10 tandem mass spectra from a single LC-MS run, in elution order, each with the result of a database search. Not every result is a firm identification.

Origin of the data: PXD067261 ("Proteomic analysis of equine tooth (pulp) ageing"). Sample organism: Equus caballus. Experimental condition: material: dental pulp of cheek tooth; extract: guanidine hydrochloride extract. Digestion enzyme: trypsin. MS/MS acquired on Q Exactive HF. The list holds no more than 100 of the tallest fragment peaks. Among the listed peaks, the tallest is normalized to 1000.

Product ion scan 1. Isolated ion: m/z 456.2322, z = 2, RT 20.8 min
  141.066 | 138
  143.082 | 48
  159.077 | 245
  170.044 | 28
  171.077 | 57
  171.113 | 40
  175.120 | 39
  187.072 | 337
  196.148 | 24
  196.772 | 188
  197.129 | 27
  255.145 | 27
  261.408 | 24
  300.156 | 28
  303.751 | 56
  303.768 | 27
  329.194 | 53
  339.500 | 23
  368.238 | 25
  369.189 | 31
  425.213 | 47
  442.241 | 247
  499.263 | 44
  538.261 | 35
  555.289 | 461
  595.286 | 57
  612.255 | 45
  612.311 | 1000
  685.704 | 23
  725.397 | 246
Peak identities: 175.120: y(1) +R, 329.194: y(3) +GP, 442.241: y(4) +P(ox), 555.289: y(5) +P(ox), 612.311: y(6) +G, 725.397: y(7) +I, 187.072: b(2) +GE, 300.156: b(3) +I, 255.145: y(2)-NH3, 425.213: y(4)-NH3, 538.261: y(5)-NH3, 595.286: y(6)-NH3, 159.077: a(2), 143.082: int(GP(ox)-CO), 171.077: int(GP(ox)), 171.113: int(IG)
ID: GEIGP(ox)P(ox)GPR
Probability correct: 75%
Runners-up: -

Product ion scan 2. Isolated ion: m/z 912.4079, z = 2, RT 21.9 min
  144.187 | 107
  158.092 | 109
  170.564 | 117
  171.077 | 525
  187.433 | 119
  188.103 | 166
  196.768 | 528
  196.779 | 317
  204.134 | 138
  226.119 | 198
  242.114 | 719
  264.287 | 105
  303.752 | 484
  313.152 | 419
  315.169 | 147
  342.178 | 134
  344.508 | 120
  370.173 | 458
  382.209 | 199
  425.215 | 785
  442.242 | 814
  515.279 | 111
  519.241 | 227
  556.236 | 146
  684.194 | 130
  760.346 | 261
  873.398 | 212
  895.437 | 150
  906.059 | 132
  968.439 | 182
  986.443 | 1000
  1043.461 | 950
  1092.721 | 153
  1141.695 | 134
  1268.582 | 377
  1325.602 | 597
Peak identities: 204.134: y(2) +GK, 519.241: y(5) +GEE, 760.346: y(8) +GPS, 873.398: y(9) +P(ox), 986.443: y(10) +P(ox), 1043.461: y(11) +G, 1268.582: y(13) +PQ, 1325.602: y(14) +G, 556.236: b(7), 315.169: y(3)-H2O, 968.439: y(10)-H2O, 226.119: int(AGP), 242.114: int(P(ox)GA), 313.152: int(P(ox)GAA), 370.173: int(P(ox)GAAG)
ID: GEP(ox)GAAGPQGP(ox)P(ox)GPSGEEGK
Probability correct: 35%
Runners-up: -

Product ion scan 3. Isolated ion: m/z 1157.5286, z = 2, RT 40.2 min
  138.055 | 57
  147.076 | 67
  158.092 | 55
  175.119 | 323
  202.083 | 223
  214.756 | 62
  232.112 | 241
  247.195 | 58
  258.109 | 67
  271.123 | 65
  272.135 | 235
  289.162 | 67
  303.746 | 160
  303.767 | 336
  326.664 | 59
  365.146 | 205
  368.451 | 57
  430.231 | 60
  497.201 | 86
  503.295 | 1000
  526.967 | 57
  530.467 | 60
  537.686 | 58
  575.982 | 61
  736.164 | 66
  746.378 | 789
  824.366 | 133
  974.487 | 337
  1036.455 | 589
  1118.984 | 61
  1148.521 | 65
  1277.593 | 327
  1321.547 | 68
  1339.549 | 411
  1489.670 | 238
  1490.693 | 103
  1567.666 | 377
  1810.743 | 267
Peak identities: 175.119: y(1) +R, 289.162: y(2) +N, 503.295: y(4) +TI, 746.378: y(6) +QD, 974.487: y(8) +ID, 1277.593: y(11) +STD, 1489.670: y(13) +PD, 202.083: b(2) +SN, 365.146: b(3) +Y, 824.366: b(7), 1036.455: b(9) +PD, 1339.549: b(12) +STD, 1567.666: b(14) +ID, 1810.743: b(16) +QD, 158.092: y(1)-NH3, 272.135: y(2)-NH3, 1321.547: b(12)-H2O, 1148.521: p-NH3++
ID: SNYATMRPDSTDIDQDTINR picked at isotope +1
Probability correct: 90%
Runners-up: -
Calculated mass: 2312.0339 Da | Intensity explained: 76% | Residues the ladder does not order: S1-N2, A4-R7, P8-D9, S10-D12, I13-D14, Q15-D16, T17-I18

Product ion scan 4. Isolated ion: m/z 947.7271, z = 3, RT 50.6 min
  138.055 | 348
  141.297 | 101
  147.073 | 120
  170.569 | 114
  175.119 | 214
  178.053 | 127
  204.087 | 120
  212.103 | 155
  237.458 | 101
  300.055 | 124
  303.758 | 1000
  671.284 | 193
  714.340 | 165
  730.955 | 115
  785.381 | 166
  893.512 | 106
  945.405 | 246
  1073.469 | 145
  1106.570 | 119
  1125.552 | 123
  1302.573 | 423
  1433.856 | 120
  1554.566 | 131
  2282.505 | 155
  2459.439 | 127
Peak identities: 175.119: y(1) +R, 714.340: y(6), 785.381: y(7) +A, 945.405: y(8) +C(cam), 1073.469: y(9) +Q, 1302.573: y(11) +TQ, 212.103: b(2) +NP, 671.284: b(6)
ID: NPEGC(cam)LPC(cam)FC(cam)M(ox)GVTQQC(cam)ASSTYTR picked at isotope +1
Probability correct: 55%
Runners-up: NPEGC(cam)LP(ox)C(cam)FC(cam)MGVTQQC(cam)ASSTYTR picked at isotope +1 (30%)

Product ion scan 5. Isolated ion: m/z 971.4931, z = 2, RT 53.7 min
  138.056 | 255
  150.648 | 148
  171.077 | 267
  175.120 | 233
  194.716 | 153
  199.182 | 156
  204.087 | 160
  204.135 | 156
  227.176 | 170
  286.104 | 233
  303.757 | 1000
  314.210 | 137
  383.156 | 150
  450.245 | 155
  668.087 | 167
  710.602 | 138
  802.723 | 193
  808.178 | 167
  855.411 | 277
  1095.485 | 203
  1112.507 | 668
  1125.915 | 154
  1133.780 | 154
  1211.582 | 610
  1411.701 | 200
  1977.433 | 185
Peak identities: 175.120: y(1) +R, 450.245: y(3) +FQ, 855.411: y(6) +NQY, 1112.507: y(8) +QE, 1211.582: y(9) +V, 1411.701: y(11) +SL, 227.176: b(2) +IL, 314.210: b(3) +S, 1095.485: y(8)-NH3, 199.182: a(2)
ID: ILSSESLVQENQYFQR picked at isotope +1
Probability correct: 99%
Runners-up: -
Calculated mass: 1939.9640 Da | Intensity explained: 43% | Residues the ladder does not order: S4-E5, S6-L7, Q9-E10, N11-Y13, F14-Q15

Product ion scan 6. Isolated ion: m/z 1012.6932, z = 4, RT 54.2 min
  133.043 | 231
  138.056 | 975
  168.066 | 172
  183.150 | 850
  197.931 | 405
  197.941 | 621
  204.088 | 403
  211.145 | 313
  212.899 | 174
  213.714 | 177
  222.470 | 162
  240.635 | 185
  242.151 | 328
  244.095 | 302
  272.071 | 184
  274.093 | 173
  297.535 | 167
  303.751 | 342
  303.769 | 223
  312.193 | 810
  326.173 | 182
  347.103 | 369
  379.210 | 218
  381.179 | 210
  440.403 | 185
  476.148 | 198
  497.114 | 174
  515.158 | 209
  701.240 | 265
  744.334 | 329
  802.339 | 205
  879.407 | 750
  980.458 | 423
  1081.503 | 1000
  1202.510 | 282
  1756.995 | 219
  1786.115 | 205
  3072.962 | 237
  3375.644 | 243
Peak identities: 379.210: y(3) +FGR, 879.407: y(9), 980.458: y(10) +T, 1081.503: y(11) +T, 242.151: b(2) +IQ, 744.334: b(6), 312.193: int(PIT), 326.173: int(DPI), 347.103: int(C(cam)AD), 381.179: int(PPGE), 476.148: int(EC(cam)AD), 701.240: int(PPGEC(cam)C(cam)), 133.043: Imm-C(cam)
ID: IQC(cam)QDVLEC(cam)ADPITPPGEC(cam)C(cam)PVC(cam)QHTTGGGNTNFGR picked at isotope +2
Probability correct: 50%
Runners-up: IQC(cam)QDVLEC(cam)ADPITPPGEC(cam)C(cam)PVC(cam)Q(deam)HTTGGGNTNFGR picked at isotope +1 (5%)

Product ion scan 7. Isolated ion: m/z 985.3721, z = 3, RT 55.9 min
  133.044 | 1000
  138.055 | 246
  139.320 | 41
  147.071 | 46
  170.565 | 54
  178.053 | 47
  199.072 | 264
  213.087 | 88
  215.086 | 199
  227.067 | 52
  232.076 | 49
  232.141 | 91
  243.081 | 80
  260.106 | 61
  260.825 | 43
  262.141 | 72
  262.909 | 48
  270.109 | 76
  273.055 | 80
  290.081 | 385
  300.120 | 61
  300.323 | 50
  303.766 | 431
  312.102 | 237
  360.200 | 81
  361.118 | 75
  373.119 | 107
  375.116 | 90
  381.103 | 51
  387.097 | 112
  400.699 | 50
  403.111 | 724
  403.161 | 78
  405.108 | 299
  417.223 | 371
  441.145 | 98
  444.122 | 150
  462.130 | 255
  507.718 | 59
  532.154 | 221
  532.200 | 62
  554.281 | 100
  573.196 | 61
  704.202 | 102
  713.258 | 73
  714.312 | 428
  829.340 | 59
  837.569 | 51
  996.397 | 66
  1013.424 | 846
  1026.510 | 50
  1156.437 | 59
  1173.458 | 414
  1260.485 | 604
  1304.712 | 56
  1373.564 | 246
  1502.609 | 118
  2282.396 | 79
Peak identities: 232.141: y(2) +GR, 360.200: y(3) +Q, 417.223: y(4) +G, 554.281: y(5) +H, 714.312: y(6) +C(cam), 829.340: y(7) +D, 1013.424: y(9) +PS, 1173.458: y(10) +C(cam), 1260.485: y(11) +S, 1373.564: y(12) +L, 1502.609: y(13) +E, 243.081: b(2) +C(pyrocam)V, 403.111: b(3) +C(cam), 532.154: b(4) +E, 704.202: b(6) +DG, 996.397: y(9)-NH3, 1156.437: y(10)-NH3, 215.086: a(2), 375.116: a(3), 213.087: int(PD), 232.076: int(C(cam)A), 260.106: int(VC(cam)), 270.109: int(GPD), 290.081: int(C(cam)E), 300.120: int(PSD), 361.118: int(C(cam)AE), 373.119: int(PDC(cam)), 387.097: int(C(cam)ED-H2O), 405.108: int(C(cam)ED), 462.130: int(C(cam)EDG), 573.196: int(PDC(cam)AE), 133.044: Imm-C(cam)
ID: C(pyrocam)VC(cam)EDGFTGPDC(cam)AELSC(cam)PSDC(cam)HGQGR
Probability correct: 75%
Runners-up: -

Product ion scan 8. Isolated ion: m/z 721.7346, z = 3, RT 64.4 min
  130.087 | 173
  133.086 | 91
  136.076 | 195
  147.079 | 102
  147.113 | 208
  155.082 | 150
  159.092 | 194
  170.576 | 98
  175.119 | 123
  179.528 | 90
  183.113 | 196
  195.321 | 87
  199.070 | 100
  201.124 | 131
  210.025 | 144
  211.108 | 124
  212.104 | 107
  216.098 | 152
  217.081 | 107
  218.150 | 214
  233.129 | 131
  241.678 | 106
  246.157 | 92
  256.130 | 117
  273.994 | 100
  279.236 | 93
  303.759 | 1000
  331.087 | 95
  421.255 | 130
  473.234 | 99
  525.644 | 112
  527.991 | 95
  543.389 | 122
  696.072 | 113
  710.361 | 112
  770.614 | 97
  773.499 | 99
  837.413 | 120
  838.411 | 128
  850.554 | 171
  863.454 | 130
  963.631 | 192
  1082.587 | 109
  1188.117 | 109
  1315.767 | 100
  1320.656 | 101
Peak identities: 147.113: y(1) +K, 218.150: y(2) +A, 543.389: y(5) +LLV, 850.554: y(8) +GHL, 963.631: y(9) +L, 201.124: b(2) +IS, 130.087: y(1)-NH3, 183.113: b(2)-H2O, 421.255: int(LLGH)
ID: ISQAEEGDQQLLGHLLLVAK picked at isotope +1
Probability correct: 90%
Runners-up: -
Calculated mass: 2161.1743 Da | Intensity explained: 23% | Residues the ladder does not order: I1-S2, Q3-L11, G13-L15, L16-V18

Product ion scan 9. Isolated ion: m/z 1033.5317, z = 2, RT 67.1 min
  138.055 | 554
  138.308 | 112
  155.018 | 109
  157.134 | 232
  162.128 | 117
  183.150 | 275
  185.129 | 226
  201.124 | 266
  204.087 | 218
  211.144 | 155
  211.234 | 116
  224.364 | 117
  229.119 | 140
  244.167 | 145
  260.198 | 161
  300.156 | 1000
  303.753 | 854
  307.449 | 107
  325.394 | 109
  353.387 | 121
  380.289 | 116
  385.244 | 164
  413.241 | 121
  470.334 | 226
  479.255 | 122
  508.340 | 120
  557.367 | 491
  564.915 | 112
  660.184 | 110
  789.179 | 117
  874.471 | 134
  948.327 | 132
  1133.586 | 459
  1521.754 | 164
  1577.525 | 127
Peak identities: 260.198: y(2) +LK, 470.334: y(4) +PL, 557.367: y(5) +S, 874.471: y(8) +AMD, 1133.586: y(11) +GTT, 185.129: b(2) +AI, 300.156: b(3) +D, 413.241: b(4) +I, 479.255: y(9)-H2O++, 157.134: a(2), 385.244: a(4), 183.150: int(PL-CO), 201.124: int(ID-CO), 211.144: int(PL), 229.119: int(ID)
ID: AIDIYEQVGTTAMDSPLLK picked at isotope +1
Probability correct: 90%
Runners-up: -
Calculated mass: 2064.0449 Da | Intensity explained: 53% | Residues the ladder does not order: A1-I2, Y5-V8, G9-T11, A12-D14, P16-L17, L18-K19

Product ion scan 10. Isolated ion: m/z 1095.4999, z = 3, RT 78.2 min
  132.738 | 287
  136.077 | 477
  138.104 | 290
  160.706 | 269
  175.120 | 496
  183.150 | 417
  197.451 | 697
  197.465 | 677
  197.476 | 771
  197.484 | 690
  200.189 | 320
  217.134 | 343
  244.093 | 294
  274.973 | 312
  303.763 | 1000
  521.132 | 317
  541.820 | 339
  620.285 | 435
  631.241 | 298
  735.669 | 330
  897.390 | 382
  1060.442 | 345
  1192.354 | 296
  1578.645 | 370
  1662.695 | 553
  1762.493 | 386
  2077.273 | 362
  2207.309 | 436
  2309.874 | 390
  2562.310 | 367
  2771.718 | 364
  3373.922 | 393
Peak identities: 175.120: y(1) +R, 620.285: y(5), 897.390: y(7) +YN, 1662.695: y(13), 136.077: Imm-Y
ID: TAGYGINILGM(ox)DPLSTPFDNEYYNGLC(cam)DR picked at isotope +2
Probability correct: 35%
Runners-up: TAGYGINILGMDP(ox)LSTPFDNEYYNGLC(cam)DR picked at isotope +2 (25%)